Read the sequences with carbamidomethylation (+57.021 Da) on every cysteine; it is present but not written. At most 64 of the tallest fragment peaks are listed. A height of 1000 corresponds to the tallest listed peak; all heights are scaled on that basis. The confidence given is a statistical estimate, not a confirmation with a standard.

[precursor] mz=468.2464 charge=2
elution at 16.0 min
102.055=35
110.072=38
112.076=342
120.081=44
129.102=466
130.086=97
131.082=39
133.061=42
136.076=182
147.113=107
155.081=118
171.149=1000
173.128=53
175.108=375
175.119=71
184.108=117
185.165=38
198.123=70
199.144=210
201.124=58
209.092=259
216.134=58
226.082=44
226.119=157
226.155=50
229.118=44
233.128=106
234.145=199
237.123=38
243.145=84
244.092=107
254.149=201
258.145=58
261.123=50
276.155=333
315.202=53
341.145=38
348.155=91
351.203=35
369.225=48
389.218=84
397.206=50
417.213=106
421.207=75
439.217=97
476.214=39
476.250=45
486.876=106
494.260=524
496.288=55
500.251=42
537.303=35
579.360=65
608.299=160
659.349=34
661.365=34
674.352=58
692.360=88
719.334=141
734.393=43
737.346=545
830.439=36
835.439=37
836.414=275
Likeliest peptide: VVENPYSK
How sure: 99%
Chemical formula: C42H66N10O14
Intensity explained: 56%
Backbone bonds with an ion: 7 of 7
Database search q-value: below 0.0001
Peaks accounted for: 102.055 (Imm-E) | 129.102 (y1-H2O) | 130.086 (y1-NH3) | 136.076 (Imm-Y) | 147.113 (y1) | 171.149 (a2) | 199.144 (b2) | 201.124 (int VE-CO) | 216.134 (y2-H2O) | 226.082 (int EN-H2O) | 229.118 (int VE) | 233.128 (int PY-CO) | 234.145 (y2) | 244.092 (int EN) | 261.123 (int PY) | 341.145 (int ENP) | 348.155 (int PYS) | 397.206 (y3) | 476.250 (y4-H2O) | 494.260 (y4) | 608.299 (y5) | 719.334 (y6-H2O) | 737.346 (y6) | 836.414 (y7)

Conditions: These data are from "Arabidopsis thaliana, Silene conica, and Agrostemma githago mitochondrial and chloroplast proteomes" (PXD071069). Proteins were cut into peptides with trypsin. The measurements used Q Exactive HF as the mass spectrometer and HCD for fragmentation.